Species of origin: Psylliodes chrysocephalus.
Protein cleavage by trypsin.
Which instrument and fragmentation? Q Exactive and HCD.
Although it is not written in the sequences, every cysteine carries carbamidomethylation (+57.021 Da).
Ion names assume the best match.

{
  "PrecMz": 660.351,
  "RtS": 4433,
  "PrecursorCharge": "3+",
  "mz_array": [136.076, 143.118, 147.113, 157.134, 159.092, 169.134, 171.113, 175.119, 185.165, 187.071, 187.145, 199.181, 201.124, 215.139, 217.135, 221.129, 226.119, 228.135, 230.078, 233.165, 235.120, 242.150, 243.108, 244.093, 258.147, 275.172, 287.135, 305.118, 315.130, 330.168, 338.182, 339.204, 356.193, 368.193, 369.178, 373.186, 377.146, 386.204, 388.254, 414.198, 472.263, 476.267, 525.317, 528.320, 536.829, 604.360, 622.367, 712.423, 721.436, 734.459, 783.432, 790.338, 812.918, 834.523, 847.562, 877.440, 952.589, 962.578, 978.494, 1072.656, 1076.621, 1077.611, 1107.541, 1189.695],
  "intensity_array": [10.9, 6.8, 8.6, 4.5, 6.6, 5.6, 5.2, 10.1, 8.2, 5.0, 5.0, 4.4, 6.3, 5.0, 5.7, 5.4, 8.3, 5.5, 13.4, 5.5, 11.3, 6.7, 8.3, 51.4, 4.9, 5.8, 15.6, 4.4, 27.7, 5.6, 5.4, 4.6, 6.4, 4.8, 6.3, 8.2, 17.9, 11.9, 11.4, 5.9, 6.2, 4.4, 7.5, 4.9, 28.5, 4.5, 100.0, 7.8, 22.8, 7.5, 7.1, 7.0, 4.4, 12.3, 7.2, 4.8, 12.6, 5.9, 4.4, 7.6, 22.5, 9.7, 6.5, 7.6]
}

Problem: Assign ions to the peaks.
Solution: 147.113 y1, 275.172 y2, 388.254 y3, 525.317 y4, 622.367 y5, 721.436 y6, 834.523 y7, 962.578 y8, 1076.621 y9, 1189.695 y10, 783.432 y13^2, 244.093 b3, 315.130 b4, 414.198 b5, 790.338 b8, 258.147 y2-NH3, 287.135 a4, 386.204 a5, 143.118 int AV-CO, 171.113 int AV, 187.071 int DA, 228.135 int IN, 230.078 int DN, 235.120 int PH, 242.150 int QL, 243.108 int NQ, 356.193 int INQ, 377.146 int DNF

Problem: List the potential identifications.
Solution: AGDAVDNFINQLVPHLQK, 99%

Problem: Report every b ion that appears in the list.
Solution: b3, b4, b5 and b8.